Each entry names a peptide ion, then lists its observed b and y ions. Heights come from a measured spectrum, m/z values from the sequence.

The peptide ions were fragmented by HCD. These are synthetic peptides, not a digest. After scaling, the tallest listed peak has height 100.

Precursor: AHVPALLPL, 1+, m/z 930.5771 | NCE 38
209.103 100 b2
229.155 20 y2
308.172 70 b3
342.239 3 y3
405.224 1 b4
476.262 7 b5
589.346 5 b6
702.430 2 b7

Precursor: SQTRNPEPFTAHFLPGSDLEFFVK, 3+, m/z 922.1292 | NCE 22
147.113 6 y1
246.181 4 y2
393.250 3 y3
540.318 4 y4
683.829 24 b12++
684.342 16 b6
757.363 48 b13++
768.398 8 y13++
813.385 4 b7
813.905 100 b14++
976.501 8 y17++
991.971 7 b18++
1113.035 10 b20++
1138.578 42 y10
1186.569 6 b21++
1229.591 6 b11
1251.662 17 y11
1260.103 4 b22++
1398.730 12 y12

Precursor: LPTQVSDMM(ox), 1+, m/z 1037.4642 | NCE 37
166.053 69 y1
211.144 50 b2
297.094 38 y2
312.192 49 b3
440.250 100 b4
539.319 18 b5
741.378 16 b7

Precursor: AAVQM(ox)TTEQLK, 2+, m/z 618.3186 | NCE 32
143.081 34 b2
147.113 53 y1
242.150 32 b3
260.197 27 y2
388.255 18 y3
497.747 39 y8++
517.298 20 y4
547.282 20 y9++
719.393 81 y6
866.429 100 y7
994.487 51 y8
1093.556 17 y9

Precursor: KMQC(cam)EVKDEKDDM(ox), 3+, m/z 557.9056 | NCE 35
166.053 100 y1
260.143 4 b2
281.080 18 y2
339.141 2 b5++
388.201 6 b3
396.107 5 y3
448.687 20 y7++
498.221 17 y8++
510.236 8 b8++
524.202 9 y4
548.232 9 b4
574.757 2 b9++
638.805 7 b10++
642.758 14 y10++
653.245 12 y5
677.275 23 b5
696.318 6 b11++
706.787 18 y11++
753.832 14 b12++
768.272 40 y6
772.307 48 y12++
776.343 13 b6
896.367 16 y7
995.435 4 y8
1284.508 2 y10

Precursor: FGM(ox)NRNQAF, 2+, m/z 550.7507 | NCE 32
166.086 100 y1
205.097 36 b2
237.123 40 y2
311.642 3 b5++
352.133 12 b3
368.663 34 b6++
432.693 93 b7++
468.211 17 b8++
477.217 3 y8++
622.277 16 b5
635.326 12 y5
736.320 41 b6
749.369 46 y6
864.378 46 b7
896.404 21 y7
935.415 29 b8
953.426 49 y8

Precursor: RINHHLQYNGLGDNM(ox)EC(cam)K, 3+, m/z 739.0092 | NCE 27
307.143 25 y2
329.680 78 b5++
386.222 56 b6++
436.186 10 y3
450.252 100 b7++
521.294 50 b4
531.783 30 b8++
588.805 63 b9++
617.315 50 b10++
658.353 34 b5
673.857 20 b11++
759.882 22 b13++
771.437 21 b6
816.903 13 b14++
847.867 18 y14++
869.313 49 y7
899.496 10 b7
954.942 17 b16++
1039.418 40 y9
1153.461 19 y10
1316.525 14 y11
1444.583 13 y12